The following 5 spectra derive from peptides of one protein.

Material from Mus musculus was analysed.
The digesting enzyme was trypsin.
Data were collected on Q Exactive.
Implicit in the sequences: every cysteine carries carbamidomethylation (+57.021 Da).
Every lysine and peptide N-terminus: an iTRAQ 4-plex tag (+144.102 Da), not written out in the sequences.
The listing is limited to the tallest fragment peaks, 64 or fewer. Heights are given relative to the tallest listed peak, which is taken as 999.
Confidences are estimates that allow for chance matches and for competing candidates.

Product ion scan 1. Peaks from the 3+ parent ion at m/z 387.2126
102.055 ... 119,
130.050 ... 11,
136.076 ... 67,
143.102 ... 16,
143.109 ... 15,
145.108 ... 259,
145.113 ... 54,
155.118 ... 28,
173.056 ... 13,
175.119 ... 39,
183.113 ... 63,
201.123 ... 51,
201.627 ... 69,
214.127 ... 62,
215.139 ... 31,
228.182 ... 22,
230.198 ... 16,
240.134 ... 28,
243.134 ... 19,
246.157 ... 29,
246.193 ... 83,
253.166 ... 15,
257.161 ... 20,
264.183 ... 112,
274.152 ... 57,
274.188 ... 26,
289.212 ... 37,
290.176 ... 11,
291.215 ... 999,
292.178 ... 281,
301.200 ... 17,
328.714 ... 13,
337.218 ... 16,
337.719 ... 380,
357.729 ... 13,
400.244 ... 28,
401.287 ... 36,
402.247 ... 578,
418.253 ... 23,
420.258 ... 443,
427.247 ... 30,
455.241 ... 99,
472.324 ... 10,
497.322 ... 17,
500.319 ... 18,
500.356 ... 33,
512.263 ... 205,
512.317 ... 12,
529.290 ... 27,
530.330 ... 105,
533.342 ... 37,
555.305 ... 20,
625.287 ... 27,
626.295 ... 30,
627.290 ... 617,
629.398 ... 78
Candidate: FYGDLEK
Confidence: high
Annotated peaks:
102.055 ... 119 "immonium E",
130.050 ... 11 "unknown",
136.076 ... 67 "immonium Y",
143.102 ... 16 "unknown",
143.109 ... 15 "unknown",
145.108 ... 259 "tag ion",
145.113 ... 54 "unknown",
155.118 ... 28 "unknown",
173.056 ... 13 "internal GD",
175.119 ... 39 "unknown",
183.113 ... 63 "unknown",
201.123 ... 51 "unknown",
201.627 ... 69 "y2-H2O++",
214.127 ... 62 "unknown",
215.139 ... 31 "internal LE-CO",
228.182 ... 22 "unknown",
230.198 ... 16 "unknown",
240.134 ... 28 "unknown",
243.134 ... 19 "internal LE",
246.157 ... 29 "unknown",
246.193 ... 83 "unknown",
253.166 ... 15 "unknown",
257.161 ... 20 "unknown",
264.183 ... 112 "a1",
274.152 ... 57 "unknown",
274.188 ... 26 "y1-NH3",
289.212 ... 37 "unknown",
290.176 ... 11 "unknown",
291.215 ... 999 "y1",
292.178 ... 281 "b1",
301.200 ... 17 "unknown",
328.714 ... 13 "unknown",
337.218 ... 16 "unknown",
337.719 ... 380 "unknown",
357.729 ... 13 "unknown",
400.244 ... 28 "unknown",
401.287 ... 36 "unknown",
402.247 ... 578 "y2-H2O",
418.253 ... 23 "unknown",
420.258 ... 443 "y2",
427.247 ... 30 "a2",
455.241 ... 99 "b2",
472.324 ... 10 "unknown",
497.322 ... 17 "unknown",
500.319 ... 18 "unknown",
500.356 ... 33 "unknown",
512.263 ... 205 "b3",
512.317 ... 12 "unknown",
529.290 ... 27 "unknown",
530.330 ... 105 "unknown",
533.342 ... 37 "y3",
555.305 ... 20 "unknown",
625.287 ... 27 "unknown",
626.295 ... 30 "unknown",
627.290 ... 617 "b4",
629.398 ... 78 "unknown"

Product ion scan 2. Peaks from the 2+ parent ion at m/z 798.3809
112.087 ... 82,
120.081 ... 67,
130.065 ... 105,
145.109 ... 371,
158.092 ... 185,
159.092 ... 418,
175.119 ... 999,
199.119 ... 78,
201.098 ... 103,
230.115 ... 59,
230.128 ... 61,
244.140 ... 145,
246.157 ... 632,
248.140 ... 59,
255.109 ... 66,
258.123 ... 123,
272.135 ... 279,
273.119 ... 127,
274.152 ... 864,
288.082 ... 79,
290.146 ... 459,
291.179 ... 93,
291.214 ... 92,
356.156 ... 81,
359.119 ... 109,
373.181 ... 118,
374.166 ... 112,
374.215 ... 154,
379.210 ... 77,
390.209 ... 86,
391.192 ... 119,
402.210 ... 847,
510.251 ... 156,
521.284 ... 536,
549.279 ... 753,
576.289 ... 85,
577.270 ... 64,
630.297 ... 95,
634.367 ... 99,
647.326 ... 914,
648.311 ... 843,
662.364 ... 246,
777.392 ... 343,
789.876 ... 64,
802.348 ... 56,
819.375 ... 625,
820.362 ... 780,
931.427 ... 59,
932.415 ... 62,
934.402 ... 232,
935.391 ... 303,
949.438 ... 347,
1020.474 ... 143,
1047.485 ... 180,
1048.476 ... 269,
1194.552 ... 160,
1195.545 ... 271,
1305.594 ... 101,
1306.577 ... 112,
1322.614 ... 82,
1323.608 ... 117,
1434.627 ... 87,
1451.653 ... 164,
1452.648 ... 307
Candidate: EQFLDGDAWTNR
Confidence: high
Annotated peaks:
112.087 ... 82 "immonium R-NH3",
120.081 ... 67 "immonium F",
130.065 ... 105 "unknown",
145.109 ... 371 "tag ion",
158.092 ... 185 "y1-NH3",
159.092 ... 418 "immonium W",
175.119 ... 999 "y1",
199.119 ... 78 "unknown",
201.098 ... 103 "unknown",
230.115 ... 59 "unknown",
230.128 ... 61 "internal AW-CO",
244.140 ... 145 "unknown",
246.157 ... 632 "a1",
248.140 ... 59 "unknown",
255.109 ... 66 "unknown",
258.123 ... 123 "internal AW",
272.135 ... 279 "y2-NH3",
273.119 ... 127 "unknown",
274.152 ... 864 "b1",
288.082 ... 79 "internal DGD",
290.146 ... 459 "unknown",
291.179 ... 93 "unknown",
291.214 ... 92 "unknown",
356.156 ... 81 "unknown",
359.119 ... 109 "internal DGDA",
373.181 ... 118 "y3-NH3",
374.166 ... 112 "unknown",
374.215 ... 154 "a2",
379.210 ... 77 "unknown",
390.209 ... 86 "y3",
391.192 ... 119 "unknown",
402.210 ... 847 "b2",
510.251 ... 156 "unknown",
521.284 ... 536 "a3",
549.279 ... 753 "b3",
576.289 ... 85 "y4",
577.270 ... 64 "unknown",
630.297 ... 95 "y5-NH3",
634.367 ... 99 "a4",
647.326 ... 914 "y5",
648.311 ... 843 "unknown",
662.364 ... 246 "b4",
777.392 ... 343 "b5",
789.876 ... 64 "prec-NH3++",
802.348 ... 56 "y7-NH3",
819.375 ... 625 "y7",
820.362 ... 780 "unknown",
931.427 ... 59 "b7-H2O",
932.415 ... 62 "b7-NH3",
934.402 ... 232 "y8",
935.391 ... 303 "unknown",
949.438 ... 347 "b7",
1020.474 ... 143 "b8",
1047.485 ... 180 "y9",
1048.476 ... 269 "unknown",
1194.552 ... 160 "y10",
1195.545 ... 271 "unknown",
1305.594 ... 101 "y11-NH3",
1306.577 ... 112 "unknown",
1322.614 ... 82 "y11",
1323.608 ... 117 "y11 M+1",
1434.627 ... 87 "unknown",
1451.653 ... 164 "unknown",
1452.648 ... 307 "unknown"

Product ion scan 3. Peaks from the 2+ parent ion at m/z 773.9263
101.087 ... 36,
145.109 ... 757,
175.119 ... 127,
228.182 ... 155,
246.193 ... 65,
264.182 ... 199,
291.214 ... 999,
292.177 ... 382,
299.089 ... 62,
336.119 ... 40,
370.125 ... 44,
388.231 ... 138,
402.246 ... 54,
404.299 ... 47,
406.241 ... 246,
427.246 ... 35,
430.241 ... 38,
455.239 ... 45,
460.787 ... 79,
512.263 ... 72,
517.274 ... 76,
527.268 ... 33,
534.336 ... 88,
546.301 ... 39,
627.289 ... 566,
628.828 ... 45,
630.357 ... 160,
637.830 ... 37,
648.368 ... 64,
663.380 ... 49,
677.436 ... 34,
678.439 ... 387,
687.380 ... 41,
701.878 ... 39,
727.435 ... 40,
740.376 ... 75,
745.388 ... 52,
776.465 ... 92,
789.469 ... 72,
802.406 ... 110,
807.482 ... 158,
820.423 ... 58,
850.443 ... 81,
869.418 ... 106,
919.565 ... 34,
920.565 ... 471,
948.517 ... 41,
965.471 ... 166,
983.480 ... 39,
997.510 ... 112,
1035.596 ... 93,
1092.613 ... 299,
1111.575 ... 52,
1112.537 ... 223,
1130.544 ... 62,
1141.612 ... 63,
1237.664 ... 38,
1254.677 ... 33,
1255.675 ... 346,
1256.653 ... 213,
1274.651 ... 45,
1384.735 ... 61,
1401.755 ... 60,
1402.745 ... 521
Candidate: FYGDLEKDK
Confidence: high
Annotated peaks:
101.087 ... 36 "unknown",
145.109 ... 757 "tag ion",
175.119 ... 127 "unknown",
228.182 ... 155 "unknown",
246.193 ... 65 "unknown",
264.182 ... 199 "a1",
291.214 ... 999 "y1",
292.177 ... 382 "b1",
299.089 ... 62 "unknown",
336.119 ... 40 "internal YGD",
370.125 ... 44 "unknown",
388.231 ... 138 "y2-H2O",
402.246 ... 54 "internal EK",
404.299 ... 47 "unknown",
406.241 ... 246 "y2",
427.246 ... 35 "a2",
430.241 ... 38 "unknown",
455.239 ... 45 "b2",
460.787 ... 79 "y5++",
512.263 ... 72 "b3",
517.274 ... 76 "internal EKD",
527.268 ... 33 "unknown",
534.336 ... 88 "unknown",
546.301 ... 39 "unknown",
627.289 ... 566 "b4",
628.828 ... 45 "b8++",
630.357 ... 160 "internal DLEK",
637.830 ... 37 "unknown",
648.368 ... 64 "unknown",
663.380 ... 49 "unknown",
677.436 ... 34 "unknown",
678.439 ... 387 "y3",
687.380 ... 41 "unknown",
701.878 ... 39 "unknown",
727.435 ... 40 "unknown",
740.376 ... 75 "b5",
745.388 ... 52 "unknown",
776.465 ... 92 "unknown",
789.469 ... 72 "y4-H2O",
802.406 ... 110 "unknown",
807.482 ... 158 "y4",
820.423 ... 58 "unknown",
850.443 ... 81 "unknown",
869.418 ... 106 "b6",
919.565 ... 34 "unknown",
920.565 ... 471 "y5",
948.517 ... 41 "unknown",
965.471 ... 166 "unknown",
983.480 ... 39 "unknown",
997.510 ... 112 "unknown",
1035.596 ... 93 "y6",
1092.613 ... 299 "y7",
1111.575 ... 52 "unknown",
1112.537 ... 223 "unknown",
1130.544 ... 62 "unknown",
1141.612 ... 63 "b7",
1237.664 ... 38 "y8-H2O",
1254.677 ... 33 "unknown",
1255.675 ... 346 "y8",
1256.653 ... 213 "b8",
1274.651 ... 45 "unknown",
1384.735 ... 61 "unknown",
1401.755 ... 60 "unknown",
1402.745 ... 521 "unknown"

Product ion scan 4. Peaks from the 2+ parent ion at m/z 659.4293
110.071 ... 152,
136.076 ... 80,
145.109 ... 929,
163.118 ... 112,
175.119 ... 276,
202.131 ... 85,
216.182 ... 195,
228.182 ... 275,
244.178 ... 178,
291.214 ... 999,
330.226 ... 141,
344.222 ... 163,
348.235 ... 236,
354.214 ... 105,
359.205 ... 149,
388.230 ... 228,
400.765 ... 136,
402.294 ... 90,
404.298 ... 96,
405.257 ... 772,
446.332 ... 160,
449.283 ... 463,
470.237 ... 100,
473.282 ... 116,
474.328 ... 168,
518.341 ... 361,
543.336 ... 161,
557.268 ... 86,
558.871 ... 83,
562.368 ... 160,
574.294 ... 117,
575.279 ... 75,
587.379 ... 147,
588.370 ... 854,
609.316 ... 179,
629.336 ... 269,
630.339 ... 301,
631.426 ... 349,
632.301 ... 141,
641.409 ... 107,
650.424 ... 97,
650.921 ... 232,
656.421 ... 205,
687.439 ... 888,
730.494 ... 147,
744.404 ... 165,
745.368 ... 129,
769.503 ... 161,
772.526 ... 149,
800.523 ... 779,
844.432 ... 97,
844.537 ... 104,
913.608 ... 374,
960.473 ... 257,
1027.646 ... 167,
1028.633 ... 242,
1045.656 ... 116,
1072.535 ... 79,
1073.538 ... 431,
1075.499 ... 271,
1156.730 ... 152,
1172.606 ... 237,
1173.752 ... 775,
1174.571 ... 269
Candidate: GKNVLINK
Confidence: high
Annotated peaks:
110.071 ... 152 "unknown",
136.076 ... 80 "unknown",
145.109 ... 929 "tag ion",
163.118 ... 112 "unknown",
175.119 ... 276 "unknown",
202.131 ... 85 "b1",
216.182 ... 195 "unknown",
228.182 ... 275 "unknown",
244.178 ... 178 "unknown",
291.214 ... 999 "y1",
330.226 ... 141 "unknown",
344.222 ... 163 "b4++",
348.235 ... 236 "unknown",
354.214 ... 105 "unknown",
359.205 ... 149 "unknown",
388.230 ... 228 "y2-NH3",
400.765 ... 136 "b5++",
402.294 ... 90 "unknown",
404.298 ... 96 "unknown",
405.257 ... 772 "y2",
446.332 ... 160 "a2",
449.283 ... 463 "unknown",
470.237 ... 100 "unknown",
473.282 ... 116 "unknown",
474.328 ... 168 "b2",
518.341 ... 361 "y3",
543.336 ... 161 "unknown",
557.268 ... 86 "unknown",
558.871 ... 83 "y7++",
562.368 ... 160 "unknown",
574.294 ... 117 "unknown",
575.279 ... 75 "unknown",
587.379 ... 147 "unknown",
588.370 ... 854 "b3",
609.316 ... 179 "unknown",
629.336 ... 269 "unknown",
630.339 ... 301 "unknown",
631.426 ... 349 "y4",
632.301 ... 141 "unknown",
641.409 ... 107 "unknown",
650.424 ... 97 "prec-H2O++",
650.921 ... 232 "prec-NH3++",
656.421 ... 205 "unknown",
687.439 ... 888 "b4",
730.494 ... 147 "y5",
744.404 ... 165 "unknown",
745.368 ... 129 "unknown",
769.503 ... 161 "unknown",
772.526 ... 149 "a5",
800.523 ... 779 "b5",
844.432 ... 97 "unknown",
844.537 ... 104 "y6",
913.608 ... 374 "b6",
960.473 ... 257 "unknown",
1027.646 ... 167 "b7",
1028.633 ... 242 "unknown",
1045.656 ... 116 "unknown",
1072.535 ... 79 "unknown",
1073.538 ... 431 "unknown",
1075.499 ... 271 "unknown",
1156.730 ... 152 "unknown",
1172.606 ... 237 "unknown",
1173.752 ... 775 "unknown",
1174.571 ... 269 "unknown"

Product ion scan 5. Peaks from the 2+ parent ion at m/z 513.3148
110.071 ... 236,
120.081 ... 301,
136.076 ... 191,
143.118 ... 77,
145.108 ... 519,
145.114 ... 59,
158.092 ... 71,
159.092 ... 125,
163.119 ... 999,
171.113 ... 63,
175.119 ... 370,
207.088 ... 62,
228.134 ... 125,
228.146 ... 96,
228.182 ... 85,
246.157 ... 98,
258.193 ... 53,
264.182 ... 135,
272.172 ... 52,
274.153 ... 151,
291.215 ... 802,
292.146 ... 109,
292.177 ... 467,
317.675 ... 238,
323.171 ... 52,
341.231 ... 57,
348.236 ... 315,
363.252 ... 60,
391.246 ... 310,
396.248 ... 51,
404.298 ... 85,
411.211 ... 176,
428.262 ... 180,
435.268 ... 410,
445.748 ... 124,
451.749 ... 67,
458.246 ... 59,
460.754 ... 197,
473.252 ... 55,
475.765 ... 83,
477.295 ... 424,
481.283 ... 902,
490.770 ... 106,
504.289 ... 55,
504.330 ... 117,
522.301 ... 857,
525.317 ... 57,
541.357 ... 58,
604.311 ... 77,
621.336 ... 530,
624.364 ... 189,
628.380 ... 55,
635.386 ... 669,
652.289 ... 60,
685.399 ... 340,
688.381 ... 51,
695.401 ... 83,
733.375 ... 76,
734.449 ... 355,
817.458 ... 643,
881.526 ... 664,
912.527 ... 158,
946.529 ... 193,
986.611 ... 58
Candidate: FVLSSGK
Confidence: high
Annotated peaks:
110.071 ... 236 "unknown",
120.081 ... 301 "immonium F",
136.076 ... 191 "unknown",
143.118 ... 77 "unknown",
145.108 ... 519 "tag ion",
145.114 ... 59 "unknown",
158.092 ... 71 "unknown",
159.092 ... 125 "unknown",
163.119 ... 999 "unknown",
171.113 ... 63 "unknown",
175.119 ... 370 "unknown",
207.088 ... 62 "unknown",
228.134 ... 125 "unknown",
228.146 ... 96 "unknown",
228.182 ... 85 "unknown",
246.157 ... 98 "unknown",
258.193 ... 53 "unknown",
264.182 ... 135 "a1",
272.172 ... 52 "unknown",
274.153 ... 151 "unknown",
291.215 ... 802 "y1",
292.146 ... 109 "unknown",
292.177 ... 467 "b1",
317.675 ... 238 "unknown",
323.171 ... 52 "unknown",
341.231 ... 57 "unknown",
348.236 ... 315 "y2",
363.252 ... 60 "a2",
391.246 ... 310 "b2",
396.248 ... 51 "unknown",
404.298 ... 85 "unknown",
411.211 ... 176 "unknown",
428.262 ... 180 "unknown",
435.268 ... 410 "y3",
445.748 ... 124 "unknown",
451.749 ... 67 "unknown",
458.246 ... 59 "unknown",
460.754 ... 197 "unknown",
473.252 ... 55 "unknown",
475.765 ... 83 "unknown",
477.295 ... 424 "unknown",
481.283 ... 902 "unknown",
490.770 ... 106 "unknown",
504.289 ... 55 "y4-H2O",
504.330 ... 117 "b3",
522.301 ... 857 "y4",
525.317 ... 57 "unknown",
541.357 ... 58 "unknown",
604.311 ... 77 "unknown",
621.336 ... 530 "unknown",
624.364 ... 189 "unknown",
628.380 ... 55 "unknown",
635.386 ... 669 "y5",
652.289 ... 60 "unknown",
685.399 ... 340 "unknown",
688.381 ... 51 "unknown",
695.401 ... 83 "unknown",
733.375 ... 76 "unknown",
734.449 ... 355 "y6",
817.458 ... 643 "unknown",
881.526 ... 664 "unknown",
912.527 ... 158 "unknown",
946.529 ... 193 "unknown",
986.611 ... 58 "unknown"

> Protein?
Calreticulin (Calr, P14211).

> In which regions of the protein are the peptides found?
EQFLDGDAWTNR (25-36), FVLSSGK (49-55), FYGDLEK (56-62), FYGDLEKDK (56-64), GKNVLINK (152-159).

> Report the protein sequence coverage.
36 of 416 residues (9%).